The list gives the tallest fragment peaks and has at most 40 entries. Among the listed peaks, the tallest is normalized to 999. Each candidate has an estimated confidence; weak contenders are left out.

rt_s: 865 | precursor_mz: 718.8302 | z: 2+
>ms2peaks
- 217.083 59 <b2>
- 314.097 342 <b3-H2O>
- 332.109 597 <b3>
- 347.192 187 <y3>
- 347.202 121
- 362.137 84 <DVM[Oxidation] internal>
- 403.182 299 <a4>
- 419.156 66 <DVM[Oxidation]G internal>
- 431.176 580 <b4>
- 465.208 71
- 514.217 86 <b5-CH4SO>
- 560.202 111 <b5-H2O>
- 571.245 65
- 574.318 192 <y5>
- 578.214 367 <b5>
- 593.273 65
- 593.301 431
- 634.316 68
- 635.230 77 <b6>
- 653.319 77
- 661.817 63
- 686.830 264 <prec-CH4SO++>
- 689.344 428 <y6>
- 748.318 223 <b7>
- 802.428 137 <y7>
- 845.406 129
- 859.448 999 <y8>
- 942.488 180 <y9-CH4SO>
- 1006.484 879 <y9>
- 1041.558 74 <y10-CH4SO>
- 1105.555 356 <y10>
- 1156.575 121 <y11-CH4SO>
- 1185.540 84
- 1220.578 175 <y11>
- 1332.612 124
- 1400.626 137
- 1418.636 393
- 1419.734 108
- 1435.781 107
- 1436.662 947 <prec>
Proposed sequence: DTDVM[Oxidation]GLDNLEAK
Est. probability: 99%
Formula: C58H97N15O25S; Calculated monoisotopic mass: 1435.6501 Da; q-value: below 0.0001; Precursor neutral mass: 1435.646 Da; Residues the ladder does not order: D1-T2, N9-L10, E11-K13

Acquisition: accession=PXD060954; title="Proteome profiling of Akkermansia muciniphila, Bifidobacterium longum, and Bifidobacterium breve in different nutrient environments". In terms of species, the sample is from Akkermansia muciniphila ATCC BAA-835. Recorded for this sample: strain: ATCC BAA-835; treatment: monoculture; medium: BHI base medium; material: cell pellet; time: 24 h. Proteins were cut into peptides with trypsin. Note that the instrument was timsTOF Pro.